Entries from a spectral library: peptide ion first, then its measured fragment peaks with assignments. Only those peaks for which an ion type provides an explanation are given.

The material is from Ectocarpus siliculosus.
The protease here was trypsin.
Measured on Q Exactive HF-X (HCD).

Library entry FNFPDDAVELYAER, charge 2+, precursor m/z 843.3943
120.081	52	immonium F
136.076	5	immonium Y
171.113	2	internal AV
175.119	13	y1
185.092	3	internal PD-CO
213.087	6	internal PD
215.139	3	internal EL-CO
217.133	4	internal FP-CO
234.124	14	a2
243.134	2	internal EL
245.092	14	b2-NH3
245.127	2	internal FP
262.119	100	b2
304.163	3	y2
328.113	11	internal PDD
360.157	2	internal FPD
375.198	8	y3
381.194	2	a3
391.177	1	b3-H2O
392.160	3	b3-NH3
399.151	10	internal PDDA
409.186	10	b3
475.179	3	internal FPDD
498.219	5	internal PDDAV
538.263	11	y4
627.262	3	internal PDDAVE
630.301	2	y11-H2O++
639.305	17	y11++
651.347	12	y5
703.835	2	y12-H2O++
712.837	14	y12++
762.371	1	y6-H2O
780.388	25	y6
879.457	16	y7
950.494	16	y8
1065.520	14	y9
1180.546	18	y10
1259.590	2	y11-H2O
1277.601	83	y11
1424.667	9	y12
Conf.: confident, 99%

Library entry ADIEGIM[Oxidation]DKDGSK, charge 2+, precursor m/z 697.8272
102.056	10	immonium E
129.103	73	y1-H2O
130.087	21	y1-NH3
147.113	48	y1
159.076	26	a2
187.071	25	b2
234.146	10	y2
272.163	16	a3
291.167	38	y3
300.155	64	b3
401.205	10	a4
406.196	18	y4
429.204	10	b4
458.228	8	a5
483.732	27	y9++
486.226	18	b5
534.291	29	y5
539.248	33	y10-H2O++
548.254	38	y10++
604.796	50	y11++
630.310	9	y12-CH4SO++
649.311	23	y6
662.314	27	y12++
665.830	100	precursor-CH4SO++
796.352	37	y7
845.444	9	y8-CH4SO
902.458	49	y9-CH4SO
909.440	13	y8
966.455	82	y9
1077.500	15	y10-H2O
1095.502	42	y10
Conf.: confident, 99%

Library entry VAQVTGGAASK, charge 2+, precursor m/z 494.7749
72.082	72	immonium V
74.061	12	immonium T
84.045	16	immonium Q-NH3
84.081	22	immonium K-NH3
101.071	73	immonium Q
129.067	4	internal GA
129.103	65	y1-H2O
130.087	19	y1-NH3
131.081	9	internal TG-CO
143.118	65	a2
147.113	87	y1
159.076	10	internal TG
171.113	61	b2
183.112	13	internal VT-H2O
200.103	37	internal AQ
200.139	19	internal QV-CO
201.124	4	internal VT
216.136	15	y2-H2O
228.133	9	internal QV
234.145	46	y2
258.146	4	internal VTG
271.178	5	a3
281.158	5	b3-H2O
287.136	4	internal TGGA
296.159	19	y7++
299.172	66	b3
305.183	16	y3
376.219	6	y4
400.717	67	y9-H2O++
409.725	5	y9++
433.243	12	y5
490.263	44	y6
591.310	100	y7
672.364	5	y8-H2O
690.378	65	y8
801.410	15	y9-NH3
818.436	15	y9
889.467	12	y10
Conf.: confident, 99%